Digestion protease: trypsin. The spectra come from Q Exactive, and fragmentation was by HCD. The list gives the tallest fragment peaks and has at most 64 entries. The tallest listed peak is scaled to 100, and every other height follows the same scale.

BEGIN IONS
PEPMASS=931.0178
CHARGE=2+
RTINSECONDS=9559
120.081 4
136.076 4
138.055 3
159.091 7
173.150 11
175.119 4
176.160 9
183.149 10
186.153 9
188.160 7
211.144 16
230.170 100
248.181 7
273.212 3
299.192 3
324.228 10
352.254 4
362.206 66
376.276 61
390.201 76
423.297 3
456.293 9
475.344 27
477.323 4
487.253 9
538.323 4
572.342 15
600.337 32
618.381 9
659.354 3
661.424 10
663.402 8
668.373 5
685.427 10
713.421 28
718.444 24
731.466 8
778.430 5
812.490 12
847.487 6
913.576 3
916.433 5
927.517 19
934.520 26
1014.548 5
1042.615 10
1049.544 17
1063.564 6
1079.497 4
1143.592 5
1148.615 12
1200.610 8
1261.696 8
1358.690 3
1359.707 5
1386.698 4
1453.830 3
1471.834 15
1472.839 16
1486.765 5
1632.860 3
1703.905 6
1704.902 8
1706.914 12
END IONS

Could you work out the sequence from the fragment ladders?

Neutral precursor mass: 1860.021 Da, from m/z 931.0178 at charge 2+.

y series from the C-terminal end, starting value H2O + H+ (19.018):
y1 376.276: +357.258 = K(+229.16)
y2 475.344: +99.068 = V
y3 661.424: +186.080 = W
y4 718.444: +57.020 = G
y5 847.487: +129.043 = E
y6 934.520: +87.033 = S
y7 1049.544: +115.024 = D
y8 1148.615: +99.071 = V
y9 1261.696: +113.081 = L/I
y11 1471.834: +210.138 = a gap that fits L/I + P (order open)
MH+ - last y ion: 389.19 = C(+57.02) with the terminal +229.16

From a start of one proton (1.007), the b ions read from the N-terminal end:
b1 390.201: +389.194 = C(+57.02) with the terminal +229.16
b2 487.253: +97.052 = P
b3 600.337: +113.084 = L/I
b4 713.421: +113.084 = L/I
b5 812.490: +99.069 = V
b6 927.517: +115.027 = D
b7 1014.548: +87.031 = S
b8 1143.592: +129.044 = E
b9 1200.610: +57.018 = G
b10 1386.698: +186.088 = W
From: last b ion; to: whole peptide (MH+ - H2O); difference: 456.32 = a gap that fits K(+229.16) + V (order open)

matched_peptide = [TMT6plex]-C[Carbamidomethyl]PLLVDSEGWVK[TMT6plex]; calculated_mass = 1860.022 Da. The masses do not tell L from I, so that choice is not read from the ladders.

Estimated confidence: high
Interpreted peaks:
| m/z | ion |
|---|---|
| 230.170 | tag ion |
| 390.201 | b1 |
| 362.206 | a1 |
| 376.276 | y1 |
| 600.337 | b3 |
| 713.421 | b4 |
| 475.344 | y2 |
| 934.520 | y6 |
| 718.444 | y4 |
| 927.517 | b6 |
| 1049.544 | y7 |
| 1472.839 | y11 iso1 |
| 211.144 | internal-PL |
| 572.342 | a3 |
| 1471.834 | y11 |
| 812.490 | b5 |
| 1148.615 | y8 |
| 183.149 | internal-PL-CO |
| 685.427 | a4 |
| 324.228 | internal-PLL |
| 661.424 | y3 |
| 487.253 | b2 |
| 1200.610 | b9 |
| 1261.696 | y9 |
| 159.091 | W immonium |
| 847.487 | y5 |
| 1143.592 | b8 |
| 1014.548 | b7 |
| 1386.698 | b10 |
| 538.323 | internal-PLLVD |
| 423.297 | internal-PLLV |
| 1358.690 | a10 |
| 1453.830 | y11-H2O |